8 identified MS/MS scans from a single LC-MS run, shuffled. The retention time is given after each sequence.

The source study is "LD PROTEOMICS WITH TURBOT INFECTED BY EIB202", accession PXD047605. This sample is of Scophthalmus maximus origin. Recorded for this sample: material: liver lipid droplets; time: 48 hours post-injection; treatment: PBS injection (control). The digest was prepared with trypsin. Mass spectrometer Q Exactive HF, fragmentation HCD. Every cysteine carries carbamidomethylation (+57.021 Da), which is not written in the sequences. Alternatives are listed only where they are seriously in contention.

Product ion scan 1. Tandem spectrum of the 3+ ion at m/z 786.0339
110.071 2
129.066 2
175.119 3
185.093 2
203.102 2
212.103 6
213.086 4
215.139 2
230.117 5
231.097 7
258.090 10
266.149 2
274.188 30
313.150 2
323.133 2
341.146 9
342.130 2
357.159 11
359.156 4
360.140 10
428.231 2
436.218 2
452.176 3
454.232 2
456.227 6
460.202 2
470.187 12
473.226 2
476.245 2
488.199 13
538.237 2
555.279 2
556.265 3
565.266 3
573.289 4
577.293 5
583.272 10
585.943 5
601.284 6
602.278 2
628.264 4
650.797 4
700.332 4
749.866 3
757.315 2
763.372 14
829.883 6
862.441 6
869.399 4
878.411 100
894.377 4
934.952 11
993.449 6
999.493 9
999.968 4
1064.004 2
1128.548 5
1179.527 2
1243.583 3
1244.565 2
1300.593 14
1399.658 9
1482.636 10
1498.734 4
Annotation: [(175.119, "y1"), (274.188, "y2"), (476.245, "y4"), (577.293, "y5"), (763.372, "y6"), (862.441, "y7"), (999.493, "y8"), (1128.548, "y9"), (1243.583, "y10"), (1300.593, "y11"), (650.797, "y11^2"), (1399.658, "y12"), (700.332, "y12^2"), (1498.734, "y13"), (749.866, "y13^2"), (829.883, "y14^2"), (878.411, "y15^2"), (934.952, "y16^2"), (1064.004, "y18^2"), (129.066, "b2"), (230.117, "b3"), (359.156, "b4"), (488.199, "b5"), (601.284, "b6"), (556.265, "y9-NH3^2"), (869.399, "y15-H2O^2"), (212.103, "b3-H2O"), (341.146, "b4-H2O"), (470.187, "b5-H2O"), (583.272, "b6-H2O"), (460.202, "a5"), (573.289, "a6"), (203.102, "int(TE-CO)"), (213.086, "int(TE-H2O)"), (231.097, "int(TE)"), (258.090, "int(PC)"), (342.130, "int(TEE-H2O)"), (357.159, "int(PCV)"), (360.140, "int(TEE)"), (456.227, "int(PCVV)"), (473.226, "int(TEEI)"), (110.071, "immonium H")]
Proposed sequence: GATEEIPCVVGDEHVWTSDVR, firm, 99%
RT: 47.1 min

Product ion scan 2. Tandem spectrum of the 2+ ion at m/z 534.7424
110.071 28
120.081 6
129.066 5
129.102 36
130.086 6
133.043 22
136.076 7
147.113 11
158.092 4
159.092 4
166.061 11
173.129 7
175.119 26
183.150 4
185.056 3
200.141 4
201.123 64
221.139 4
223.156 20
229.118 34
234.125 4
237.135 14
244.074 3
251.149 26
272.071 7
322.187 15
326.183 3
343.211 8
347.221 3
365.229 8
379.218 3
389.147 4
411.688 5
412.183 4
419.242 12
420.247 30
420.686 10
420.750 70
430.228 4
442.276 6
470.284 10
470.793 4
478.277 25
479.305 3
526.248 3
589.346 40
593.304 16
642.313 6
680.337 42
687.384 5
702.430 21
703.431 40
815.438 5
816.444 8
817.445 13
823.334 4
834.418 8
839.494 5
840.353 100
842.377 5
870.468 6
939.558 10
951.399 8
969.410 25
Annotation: [(175.119, "y1"), (322.187, "y2"), (478.277, "y4"), (593.304, "y5"), (680.337, "y6"), (420.686, "y7^2"), (969.410, "y8"), (229.118, "b2"), (389.147, "b3"), (158.092, "y1-NH3"), (823.334, "y7-NH3"), (951.399, "y8-H2O"), (201.123, "a2"), (120.081, "immonium F"), (133.043, "immonium C(cam)")]
Proposed sequence: VECSDGVFR, firm, 99%
Probably mixed in: KVHIFVPAR, 2+, precursor 533.83. Ions: y3 343.211, b3 365.229, y4 442.276, y5 589.346, y6 702.430, y7 839.494
RT: 12.8 min

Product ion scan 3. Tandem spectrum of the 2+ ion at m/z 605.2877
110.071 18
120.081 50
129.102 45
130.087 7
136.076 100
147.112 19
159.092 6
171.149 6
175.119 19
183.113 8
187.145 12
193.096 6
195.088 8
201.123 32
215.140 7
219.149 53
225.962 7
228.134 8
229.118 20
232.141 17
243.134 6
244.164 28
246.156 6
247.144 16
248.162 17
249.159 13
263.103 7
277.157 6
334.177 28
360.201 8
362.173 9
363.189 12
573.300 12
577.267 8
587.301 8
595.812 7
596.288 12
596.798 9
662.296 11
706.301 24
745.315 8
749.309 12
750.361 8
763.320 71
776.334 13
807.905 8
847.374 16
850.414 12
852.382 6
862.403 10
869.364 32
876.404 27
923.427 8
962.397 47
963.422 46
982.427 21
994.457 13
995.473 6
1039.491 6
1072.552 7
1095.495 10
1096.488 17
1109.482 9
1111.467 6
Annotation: [(175.119, "y1"), (232.141, "y2"), (706.301, "y6"), (763.320, "y7"), (876.404, "y8"), (1096.488, "y10"), (334.177, "b3"), (745.315, "y7-H2O"), (596.288, "prec-H2O^2"), (136.076, "immonium Y")]
Proposed sequence: LGYLGTEEDGR, good, 90%
RT: 19.7 min

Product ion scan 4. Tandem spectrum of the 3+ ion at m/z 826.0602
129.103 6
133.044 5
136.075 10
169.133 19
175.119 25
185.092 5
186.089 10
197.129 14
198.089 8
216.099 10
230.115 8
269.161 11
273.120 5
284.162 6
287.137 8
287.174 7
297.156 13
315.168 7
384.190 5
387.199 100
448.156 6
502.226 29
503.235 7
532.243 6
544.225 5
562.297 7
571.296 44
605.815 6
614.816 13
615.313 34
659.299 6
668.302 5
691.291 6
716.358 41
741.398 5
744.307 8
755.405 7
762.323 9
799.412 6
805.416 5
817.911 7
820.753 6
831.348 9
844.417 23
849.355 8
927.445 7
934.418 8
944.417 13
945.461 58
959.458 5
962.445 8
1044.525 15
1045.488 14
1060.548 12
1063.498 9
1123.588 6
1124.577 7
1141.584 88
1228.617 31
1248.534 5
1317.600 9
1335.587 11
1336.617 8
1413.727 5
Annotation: [(175.119, "y1"), (387.199, "y3"), (502.226, "y4"), (615.313, "y5"), (716.358, "y6"), (844.417, "y7"), (945.461, "y8"), (1044.525, "y9"), (1141.584, "y10"), (571.296, "y10^2"), (1228.617, "y11"), (614.816, "y11^2"), (216.099, "b3"), (315.168, "b4"), (1335.587, "b14"), (273.120, "y2-NH3"), (927.445, "y8-H2O"), (1123.588, "y10-H2O"), (562.297, "y10-H2O^2"), (605.815, "y11-H2O^2"), (805.416, "y15-H2O^2"), (198.089, "b3-H2O"), (297.156, "b4-H2O"), (384.190, "b5-H2O"), (544.225, "b6-H2O"), (744.307, "b8-H2O"), (944.417, "b10-H2O"), (287.174, "a4"), (169.133, "int(PV-CO)"), (185.092, "int(SP)"), (186.089, "int(GQ)"), (197.129, "int(PV)"), (230.115, "int(TQ)"), (284.162, "int(SPV)"), (287.137, "int(TGQ)"), (133.044, "immonium C(cam)")]
Proposed sequence: AGSVSCEASLTGQSPVTQTLDPDR, firm, 99%
RT: 39.8 min

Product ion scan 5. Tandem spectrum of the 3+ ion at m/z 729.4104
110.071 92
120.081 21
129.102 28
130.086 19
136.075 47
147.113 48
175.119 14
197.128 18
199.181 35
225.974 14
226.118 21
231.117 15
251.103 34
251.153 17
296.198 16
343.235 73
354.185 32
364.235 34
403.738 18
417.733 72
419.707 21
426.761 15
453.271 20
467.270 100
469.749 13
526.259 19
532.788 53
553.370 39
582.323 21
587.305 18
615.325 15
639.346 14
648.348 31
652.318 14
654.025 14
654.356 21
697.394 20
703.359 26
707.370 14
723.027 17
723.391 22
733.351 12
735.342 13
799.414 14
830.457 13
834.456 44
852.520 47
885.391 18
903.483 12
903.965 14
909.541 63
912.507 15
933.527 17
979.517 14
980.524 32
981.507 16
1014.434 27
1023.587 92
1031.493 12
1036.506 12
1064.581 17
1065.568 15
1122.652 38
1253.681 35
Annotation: [(147.113, "y1"), (343.235, "y3"), (553.370, "y5"), (852.520, "y8"), (426.761, "y8^2"), (909.541, "y9"), (1023.587, "y10"), (1122.652, "y11"), (1253.681, "y12"), (830.457, "y16^2"), (980.524, "y18^2"), (654.025, "y18^3"), (364.235, "b3"), (697.394, "b6"), (834.456, "b7"), (417.733, "b7^2"), (933.527, "b8"), (467.270, "b8^2"), (1064.581, "b9"), (532.788, "b9^2"), (582.323, "b10^2"), (639.346, "b11^2"), (129.102, "y1-H2O"), (130.086, "y1-NH3"), (903.483, "y17-NH3^2"), (707.370, "b13-H2O^2"), (199.181, "a2"), (197.128, "int(PV)"), (231.117, "int(VM)"), (110.071, "immonium H"), (136.075, "immonium Y"), (654.356, "y18^3+i")]
Proposed sequence: LLHYLGHVMVNGPTTPLPVK, firm, 99%
RT: 45.5 min

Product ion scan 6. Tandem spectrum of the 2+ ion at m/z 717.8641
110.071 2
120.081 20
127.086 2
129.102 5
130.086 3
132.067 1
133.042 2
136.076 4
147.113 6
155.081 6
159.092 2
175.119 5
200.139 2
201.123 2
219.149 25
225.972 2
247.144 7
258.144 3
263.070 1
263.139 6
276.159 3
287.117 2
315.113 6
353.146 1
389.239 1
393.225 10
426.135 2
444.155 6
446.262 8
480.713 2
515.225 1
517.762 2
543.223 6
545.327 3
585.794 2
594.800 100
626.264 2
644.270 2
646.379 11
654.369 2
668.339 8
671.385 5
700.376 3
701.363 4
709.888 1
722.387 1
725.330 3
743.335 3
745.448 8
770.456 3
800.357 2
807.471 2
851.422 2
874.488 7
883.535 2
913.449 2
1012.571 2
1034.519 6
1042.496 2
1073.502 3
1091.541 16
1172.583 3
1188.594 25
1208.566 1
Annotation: [(147.113, "y1"), (276.159, "y2"), (389.239, "y3"), (446.262, "y4"), (545.327, "y5"), (646.379, "y6"), (745.448, "y7"), (874.488, "y8"), (1034.519, "y9"), (517.762, "y9^2"), (1091.541, "y10"), (1188.594, "y11"), (594.800, "y11^2"), (668.339, "y12^2"), (247.144, "b2"), (129.102, "y1-H2O"), (130.086, "y1-NH3"), (258.144, "y2-H2O"), (585.794, "y11-H2O^2"), (219.149, "a2"), (127.086, "int(PG-CO)"), (155.081, "int(PG)"), (201.123, "int(VT)"), (315.113, "int(PGC)"), (444.155, "int(PGCE)"), (543.223, "int(PGCEV)"), (644.270, "int(PGCEVT)"), (120.081, "immonium F"), (133.042, "immonium C(cam)")]
Proposed sequence: VFPGCEVTVGLEK, good, 90%
RT: 42.1 min

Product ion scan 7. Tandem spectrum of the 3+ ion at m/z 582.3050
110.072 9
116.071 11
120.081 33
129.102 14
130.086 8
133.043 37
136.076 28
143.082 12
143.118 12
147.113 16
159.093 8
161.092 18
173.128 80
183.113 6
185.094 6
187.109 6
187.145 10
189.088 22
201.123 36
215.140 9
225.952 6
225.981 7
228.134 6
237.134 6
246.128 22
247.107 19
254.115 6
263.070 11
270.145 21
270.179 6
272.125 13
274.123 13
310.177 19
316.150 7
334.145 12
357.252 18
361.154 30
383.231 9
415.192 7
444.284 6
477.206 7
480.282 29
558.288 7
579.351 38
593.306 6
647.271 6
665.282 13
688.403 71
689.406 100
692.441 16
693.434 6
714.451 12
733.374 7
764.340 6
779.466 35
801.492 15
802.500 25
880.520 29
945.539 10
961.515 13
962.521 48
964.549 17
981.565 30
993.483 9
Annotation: [(147.113, "y1"), (310.177, "y2"), (480.282, "y4"), (579.351, "y5"), (692.441, "y6"), (779.466, "y7"), (880.520, "y8"), (981.565, "y9"), (189.088, "b2"), (665.282, "b6"), (129.102, "y1-H2O"), (130.086, "y1-NH3"), (272.125, "b3-H2O"), (647.271, "b6-H2O"), (161.092, "a2"), (270.179, "int(LVG)"), (316.150, "int(DVT)"), (136.076, "immonium Y")]
Proposed sequence: STTIM[+15.9949]DVTTSLVGIYK, firm, 99%
Probably mixed in: SLCIPFSPLK, 2+, precursor 581.32. Ions: b2 201.123, y3 357.252, b3 361.154, y4 444.284, y6 688.403, y7 801.492, y8 961.515
RT: 61.4 min

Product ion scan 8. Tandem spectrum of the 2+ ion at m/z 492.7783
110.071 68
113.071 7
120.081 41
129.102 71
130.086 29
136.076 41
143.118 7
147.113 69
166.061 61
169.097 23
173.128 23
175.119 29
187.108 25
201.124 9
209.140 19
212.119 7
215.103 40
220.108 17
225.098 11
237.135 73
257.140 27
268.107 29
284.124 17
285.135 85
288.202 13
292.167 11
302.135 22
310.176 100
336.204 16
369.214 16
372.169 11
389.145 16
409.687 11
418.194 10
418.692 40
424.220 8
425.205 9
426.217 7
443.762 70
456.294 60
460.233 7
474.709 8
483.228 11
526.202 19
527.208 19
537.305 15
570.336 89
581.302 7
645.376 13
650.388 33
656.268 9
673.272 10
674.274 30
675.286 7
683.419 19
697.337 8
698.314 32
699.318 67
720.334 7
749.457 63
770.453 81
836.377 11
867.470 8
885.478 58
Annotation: [(175.119, "y1"), (288.202, "y2"), (456.294, "y4"), (570.336, "y5"), (683.419, "y6"), (770.453, "y7"), (885.478, "y8"), (215.103, "b2"), (302.135, "b3"), (867.470, "y8-H2O"), (284.124, "b3-H2O"), (187.108, "a2")]
Proposed sequence: VDSINPAIR, firm, 99%
Probably mixed in: VHVILNYK, 2+, precursor 493.30. Ions: y1 147.113, b2 237.135, y2 310.176, b3 336.204, y3 424.220, y4 537.305, y5 650.388, y6 749.457
RT: 17.6 min